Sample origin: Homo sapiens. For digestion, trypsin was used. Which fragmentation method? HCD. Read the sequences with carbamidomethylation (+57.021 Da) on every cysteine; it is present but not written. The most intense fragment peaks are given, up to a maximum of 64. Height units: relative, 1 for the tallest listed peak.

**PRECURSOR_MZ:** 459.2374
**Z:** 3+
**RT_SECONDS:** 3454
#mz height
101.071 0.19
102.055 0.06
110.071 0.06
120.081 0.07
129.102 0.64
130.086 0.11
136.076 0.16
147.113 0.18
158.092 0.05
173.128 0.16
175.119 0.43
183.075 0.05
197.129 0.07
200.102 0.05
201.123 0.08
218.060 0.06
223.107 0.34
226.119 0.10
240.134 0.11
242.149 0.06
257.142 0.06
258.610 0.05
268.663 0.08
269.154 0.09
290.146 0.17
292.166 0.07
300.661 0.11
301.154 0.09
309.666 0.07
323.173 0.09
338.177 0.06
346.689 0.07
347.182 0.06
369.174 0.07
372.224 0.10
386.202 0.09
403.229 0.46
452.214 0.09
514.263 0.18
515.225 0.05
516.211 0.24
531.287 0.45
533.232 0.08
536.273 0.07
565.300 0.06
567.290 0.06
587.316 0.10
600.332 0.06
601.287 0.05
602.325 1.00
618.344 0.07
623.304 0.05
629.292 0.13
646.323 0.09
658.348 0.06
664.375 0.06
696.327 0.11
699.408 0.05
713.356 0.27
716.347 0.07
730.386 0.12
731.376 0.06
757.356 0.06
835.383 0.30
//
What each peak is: y1 = 175.119; y2 = 290.146; y3 = 403.229; y4 = 531.287; y5 = 602.325; y6 = 730.386; b3 = 386.202; b4 = 533.232; b5 = 646.323; y1-NH3 = 158.092; y4-NH3 = 514.263; y4-H2O(2+) = 257.142; y6-NH3 = 713.356; b2-NH3 = 240.134; b2-H2O(2+) = 120.081; b3-NH3 = 369.174; b4-H2O = 515.225; b4-NH3 = 516.211; b4-NH3(2+) = 258.610; b5-NH3 = 629.292; b6-NH3 = 757.356; a1 = 101.071; internal QA = 200.102; internal LQ = 242.149; Imm-E = 102.055
ID: QKEM(ox)LQAQLDR - 99%
Modifications: oxidation on M4; Molecular formula: C56H98N18O20S; Monoisotopic mass: 1374.6925 Da; Explained intensity: 52%; Backbone bonds with an ion: 8 of 10; Protein's organism: Homo sapiens; Residues the ladder does not order: Q1-E3